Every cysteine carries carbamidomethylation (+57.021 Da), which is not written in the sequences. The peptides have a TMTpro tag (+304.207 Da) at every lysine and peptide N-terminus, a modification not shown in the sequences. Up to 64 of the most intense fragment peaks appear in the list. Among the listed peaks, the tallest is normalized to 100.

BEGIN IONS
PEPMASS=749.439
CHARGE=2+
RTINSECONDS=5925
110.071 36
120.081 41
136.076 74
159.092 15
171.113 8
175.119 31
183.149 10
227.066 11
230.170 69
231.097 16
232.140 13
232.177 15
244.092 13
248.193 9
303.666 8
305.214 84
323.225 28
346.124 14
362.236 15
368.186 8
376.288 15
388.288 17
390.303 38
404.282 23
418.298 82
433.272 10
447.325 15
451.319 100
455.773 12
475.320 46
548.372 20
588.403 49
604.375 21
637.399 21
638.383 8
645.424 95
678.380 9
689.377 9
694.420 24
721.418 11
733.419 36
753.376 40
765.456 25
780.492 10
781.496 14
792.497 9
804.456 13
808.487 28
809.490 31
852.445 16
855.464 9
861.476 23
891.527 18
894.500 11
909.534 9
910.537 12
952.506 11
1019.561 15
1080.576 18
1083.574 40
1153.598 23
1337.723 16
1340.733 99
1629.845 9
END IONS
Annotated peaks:
y1+ 451.319
y2+ 637.399
y3+ 694.420
y4+ 765.456
y5+ 894.500
y6+ 1080.576
b1+ 418.298
b2+ 604.375
b3+ 733.419
b4+ 804.456
b5+ 861.476
a1+ 390.303
imm. W 159.092
intact tag 305.214
Possible peptides:
1. LWEAGWK, probability 0.99
Molecular formula: C60[13C]14H110N12[15N]4O16 | Calculated mass: 1496.8637 Da | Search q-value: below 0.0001 | Protein's organism: Mus musculus

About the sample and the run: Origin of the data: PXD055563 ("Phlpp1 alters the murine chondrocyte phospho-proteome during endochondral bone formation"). Species of origin: Mus musculus. Conditions of this sample: material: chondrocytes; extract: total protein (unenriched); fraction: 06. Digestion enzyme: trypsin. The experiment used Orbitrap Fusion Lumos as its mass spectrometer.